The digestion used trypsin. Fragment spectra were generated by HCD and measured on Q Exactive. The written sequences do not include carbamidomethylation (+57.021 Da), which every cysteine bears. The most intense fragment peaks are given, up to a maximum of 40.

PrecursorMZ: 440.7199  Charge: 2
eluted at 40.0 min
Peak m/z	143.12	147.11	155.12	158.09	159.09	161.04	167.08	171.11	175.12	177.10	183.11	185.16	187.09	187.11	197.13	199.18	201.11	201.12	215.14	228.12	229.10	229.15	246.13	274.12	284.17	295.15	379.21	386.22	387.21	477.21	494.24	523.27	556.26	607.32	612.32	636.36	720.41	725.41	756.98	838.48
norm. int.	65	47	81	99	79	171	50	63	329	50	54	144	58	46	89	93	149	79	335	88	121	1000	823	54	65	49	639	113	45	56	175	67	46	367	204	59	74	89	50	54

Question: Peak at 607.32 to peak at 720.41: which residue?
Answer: Delta = 113.09; match: leucine or isoleucine (L/I) (residue mass 113.08).

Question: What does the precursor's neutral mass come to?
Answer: 879.425 Da, calculated as (m/z − 1.00728) × 2.

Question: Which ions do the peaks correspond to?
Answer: [(158.09, "y1-NH3"), (175.12, "y1"), (246.13, "a2"), (274.12, "b2"), (379.21, "y3"), (387.21, "b3"), (477.21, "y4-NH3"), (494.24, "y4"), (607.32, "y5"), (720.41, "y6")]

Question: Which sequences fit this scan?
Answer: CIIDGFR (confidence 0.99)

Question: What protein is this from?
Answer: Mitochondrial import receptor subunit tom70 (MMYC01_202261, A0A175WA59), residues 262 to 268 (other genes whose proteins hold it: 1).